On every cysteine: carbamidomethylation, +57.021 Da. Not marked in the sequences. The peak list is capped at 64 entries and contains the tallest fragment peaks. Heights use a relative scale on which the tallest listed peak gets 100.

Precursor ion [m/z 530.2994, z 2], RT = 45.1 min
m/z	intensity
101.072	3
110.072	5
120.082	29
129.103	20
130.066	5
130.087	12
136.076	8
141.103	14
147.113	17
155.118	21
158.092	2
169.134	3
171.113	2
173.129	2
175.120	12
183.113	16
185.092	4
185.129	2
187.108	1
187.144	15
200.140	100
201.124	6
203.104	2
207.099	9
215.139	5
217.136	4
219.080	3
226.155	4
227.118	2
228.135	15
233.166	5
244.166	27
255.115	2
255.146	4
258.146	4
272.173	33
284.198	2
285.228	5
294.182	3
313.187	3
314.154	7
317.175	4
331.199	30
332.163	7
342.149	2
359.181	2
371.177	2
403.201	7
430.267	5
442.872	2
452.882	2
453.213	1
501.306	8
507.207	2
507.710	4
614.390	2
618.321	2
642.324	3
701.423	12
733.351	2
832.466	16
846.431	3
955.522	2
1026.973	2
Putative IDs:
  NIMSIAVSPK | very strong
Formula: C46H82N12O14S | Calculated mass: 1058.5794 Da | Error: +4.6 ppm | Intensity explained: 60% | Bonds covered: 8 of 9 | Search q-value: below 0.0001 | Observed mass: 1058.584 Da
Fragment annotation:
101.072	3	?
110.072	5	?
120.082	29	?
129.103	20	y1-H2O
130.066	5	?
130.087	12	y1-NH3
136.076	8	?
141.103	14	?
147.113	17	y1
155.118	21	?
158.092	2	?
169.134	3	?
171.113	2	internal AV
173.129	2	internal SI-CO
175.120	12	?
183.113	16	internal SI-H2O
185.092	4	internal SP
185.129	2	internal IA
187.108	1	internal VS
187.144	15	?
200.140	100	a2
201.124	6	internal SI
203.104	2	?
207.099	9	?
215.139	5	?
217.136	4	?
219.080	3	internal MS
226.155	4	y2-H2O
227.118	2	?
228.135	15	b2
233.166	5	?
244.166	27	y2
255.115	2	?
255.146	4	?
258.146	4	internal AVS
272.173	33	?
284.198	2	internal IAV
285.228	5	?
294.182	3	?
313.187	3	y3-H2O
314.154	7	internal IMS-H2O
317.175	4	?
331.199	30	y3
332.163	7	internal IMS
342.149	2	b3-NH3
359.181	2	b3
371.177	2	?
403.201	7	internal MSIA
430.267	5	y4
442.872	2	?
452.882	2	?
453.213	1	?
501.306	8	y5
507.207	2	?
507.710	4	?
614.390	2	y6
618.321	2	?
642.324	3	?
701.423	12	y7
733.351	2	?
832.466	16	y8
846.431	3	?
955.522	2	?
1026.973	2	?

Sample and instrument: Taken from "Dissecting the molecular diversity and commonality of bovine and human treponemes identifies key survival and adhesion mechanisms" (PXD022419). Proteins were cut into peptides with trypsin. Spectrometer: Q Exactive.